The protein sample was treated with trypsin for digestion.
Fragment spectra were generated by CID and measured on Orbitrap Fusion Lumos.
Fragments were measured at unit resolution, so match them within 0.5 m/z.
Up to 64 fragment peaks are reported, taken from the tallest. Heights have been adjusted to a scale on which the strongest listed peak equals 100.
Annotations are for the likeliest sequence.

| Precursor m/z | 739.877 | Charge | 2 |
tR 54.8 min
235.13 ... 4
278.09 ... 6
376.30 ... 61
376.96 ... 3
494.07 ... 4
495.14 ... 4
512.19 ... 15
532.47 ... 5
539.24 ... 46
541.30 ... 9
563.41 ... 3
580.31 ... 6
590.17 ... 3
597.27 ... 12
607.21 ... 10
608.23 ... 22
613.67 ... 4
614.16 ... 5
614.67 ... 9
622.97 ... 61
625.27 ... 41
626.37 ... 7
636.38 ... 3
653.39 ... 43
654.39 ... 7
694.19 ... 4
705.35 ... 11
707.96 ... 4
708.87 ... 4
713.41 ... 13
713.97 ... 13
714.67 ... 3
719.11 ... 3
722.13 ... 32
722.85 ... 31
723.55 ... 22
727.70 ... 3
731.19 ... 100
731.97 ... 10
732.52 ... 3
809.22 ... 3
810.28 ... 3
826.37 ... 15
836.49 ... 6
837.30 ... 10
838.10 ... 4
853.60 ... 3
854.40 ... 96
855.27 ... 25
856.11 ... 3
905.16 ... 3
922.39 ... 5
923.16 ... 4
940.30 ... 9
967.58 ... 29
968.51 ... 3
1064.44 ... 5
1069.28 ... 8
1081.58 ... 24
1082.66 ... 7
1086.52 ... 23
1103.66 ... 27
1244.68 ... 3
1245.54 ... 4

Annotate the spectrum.
y1 (376.30), y2 (539.24), y3 (653.39), y5 (854.40), y6 (967.58), y7 (1081.58), y7++ (541.30), y8 (1244.68), y8++ (622.97), b2 (235.13), b4 (512.19), b5 (625.27), b7 (826.37), b8 (940.30), b9 (1103.66), y3-NH3 (636.38), y5-H2O (836.49), b5-H2O (607.21), b5-NH3 (608.23), b8-H2O (922.39), b9-NH3 (1086.52), a5 (597.27), precursor-H2O++ (731.19), b5 isotope (626.37), y3 isotope (654.39), y5 isotope (855.27), y6 isotope (968.51), y7 isotope (1082.66)

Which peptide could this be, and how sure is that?
SFYNLNSNYK[TMT6plex]
Reliability: 0.99
Other possibilities: nothing close